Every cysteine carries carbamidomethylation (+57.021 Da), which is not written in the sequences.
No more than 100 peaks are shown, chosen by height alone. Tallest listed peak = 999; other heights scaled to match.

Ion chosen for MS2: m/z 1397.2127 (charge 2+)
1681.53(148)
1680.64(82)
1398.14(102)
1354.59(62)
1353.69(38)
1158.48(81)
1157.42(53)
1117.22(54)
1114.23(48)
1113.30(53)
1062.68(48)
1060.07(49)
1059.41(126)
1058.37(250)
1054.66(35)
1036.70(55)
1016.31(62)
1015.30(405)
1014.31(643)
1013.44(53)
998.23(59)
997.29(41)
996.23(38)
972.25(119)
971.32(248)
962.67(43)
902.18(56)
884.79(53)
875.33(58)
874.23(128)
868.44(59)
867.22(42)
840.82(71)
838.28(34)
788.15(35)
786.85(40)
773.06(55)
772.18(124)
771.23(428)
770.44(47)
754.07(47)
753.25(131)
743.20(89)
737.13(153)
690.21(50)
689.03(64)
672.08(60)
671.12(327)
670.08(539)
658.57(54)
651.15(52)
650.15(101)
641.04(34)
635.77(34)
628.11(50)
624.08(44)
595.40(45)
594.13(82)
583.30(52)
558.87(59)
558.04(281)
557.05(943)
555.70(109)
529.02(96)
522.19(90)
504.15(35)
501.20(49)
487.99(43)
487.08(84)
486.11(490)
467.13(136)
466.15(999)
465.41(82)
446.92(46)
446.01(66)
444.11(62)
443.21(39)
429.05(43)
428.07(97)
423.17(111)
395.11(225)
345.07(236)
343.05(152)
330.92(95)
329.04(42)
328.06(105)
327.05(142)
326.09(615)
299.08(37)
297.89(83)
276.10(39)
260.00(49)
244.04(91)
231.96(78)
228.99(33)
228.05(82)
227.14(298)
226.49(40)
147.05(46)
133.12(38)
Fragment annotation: 147.05 -> y(1), 276.10 -> y(2), 423.17 -> y(3), 522.19 -> y(4), 650.15 -> y(6), 737.13 -> y(7), 874.23 -> y(8), 971.32 -> y(9), 1058.37 -> y(10), 1157.42 -> y(11), 1353.69 -> y(13), 1680.64 -> y(16), 840.82 -> y(16)²⁺, 227.14 -> b(2), 326.09 -> b(3), 486.11 -> b(4), 557.05 -> b(5), 670.08 -> b(6), 771.23 -> b(7), 1014.31 -> b(9), 1113.30 -> b(10), 504.15 -> y(4)-H2O, 753.25 -> b(7)-H2O, 867.22 -> b(8)-H2O, 996.23 -> b(9)-H2O, 997.29 -> b(9)-NH3, 529.02 -> a(5), 743.20 -> a(7), 487.08 -> b(4) isotope, 558.04 -> b(5) isotope, 651.15 -> y(6) isotope, 754.07 -> b(7)-H2O isotope, 772.18 -> b(7) isotope, 875.33 -> y(8) isotope, 972.25 -> y(9) isotope, 1015.30 -> b(9) isotope, 1059.41 -> y(10) isotope
Peptide candidates:
1) [Acetyl]-ALVCALTNEVPETPVVSPHSGAVFEK | 99%
PTMs: acetylation on the N-terminus; Molecular formula: C124H197N31O40S; Precursor mass error: +1.9 ppm; Backbone bonds with an ion: 19 of 25; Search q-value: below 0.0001; Source protein: Pre-mRNA-processing factor 19 (Prp19, Q7KLW9); Protein's organism: Drosophila melanogaster; Order taken from the database: A1-L2, N8-E9, P11-T13, P14-V15, G21-A22

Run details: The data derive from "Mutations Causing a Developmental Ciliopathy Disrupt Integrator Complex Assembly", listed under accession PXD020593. Species listed for the study: Drosophila melanogaster and Homo sapiens. Recorded for this sample: strain: S2. Protease for the digest: trypsin. These spectra were measured on Orbitrap Fusion. Low-resolution MS/MS; allow 0.5 m/z on fragment masses.